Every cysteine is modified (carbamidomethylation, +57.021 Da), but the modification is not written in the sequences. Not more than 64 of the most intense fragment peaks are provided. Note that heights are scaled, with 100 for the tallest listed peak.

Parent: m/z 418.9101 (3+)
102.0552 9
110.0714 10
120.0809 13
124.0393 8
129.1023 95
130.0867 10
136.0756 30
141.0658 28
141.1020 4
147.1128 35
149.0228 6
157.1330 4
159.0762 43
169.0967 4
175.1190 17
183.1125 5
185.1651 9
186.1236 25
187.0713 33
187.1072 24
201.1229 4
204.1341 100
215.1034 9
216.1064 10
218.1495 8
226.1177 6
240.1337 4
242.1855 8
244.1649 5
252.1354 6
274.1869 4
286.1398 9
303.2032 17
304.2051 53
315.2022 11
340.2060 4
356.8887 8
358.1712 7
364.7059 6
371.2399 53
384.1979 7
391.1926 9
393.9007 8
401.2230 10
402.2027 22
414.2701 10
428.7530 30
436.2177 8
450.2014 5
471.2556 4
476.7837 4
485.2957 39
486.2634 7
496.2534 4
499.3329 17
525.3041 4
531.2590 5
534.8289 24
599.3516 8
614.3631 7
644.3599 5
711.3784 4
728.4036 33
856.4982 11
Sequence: GEVLKNDKPVR - firm
Calculated monoisotopic mass: 1253.7092 Da; Mass error: -0.6 ppm; Explained intensity: 39%; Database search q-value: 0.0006; Species: Mus musculus; Peptide ends: one end was not made by the enzyme; Order not shown by the fragments: none
Ions assigned: imm E = 102.0552 | a(2) = 159.0762 | y(1) = 175.1190 | y(3)^2 = 186.1236 | b(2) = 187.0713 | y(2) = 274.1869 | b(3) = 286.1398 | y(9)^3 = 356.8887 | KND internal = 358.1712 | y(6)^2 = 364.7059 | y(3) = 371.2399 | y(7)^2 = 428.7530 | LKND internal = 471.2556 | y(8)-NH3^2 = 476.7837 | y(8)^2 = 485.2957 | KNDK internal = 486.2634 | y(4) = 499.3329 | y(9)^2 = 534.8289 | y(10)^2 = 599.3516 | y(5) = 614.3631 | y(6)-NH3 = 711.3784 | y(6) = 728.4036 | y(7) = 856.4982

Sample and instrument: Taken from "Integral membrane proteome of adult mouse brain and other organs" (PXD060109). The sample was taken from Mus musculus. The sample: genotype: wild type; material: skeletal muscle; extract: integral membrane fraction (carbonate-extracted); time: adult. Digest: trypsin.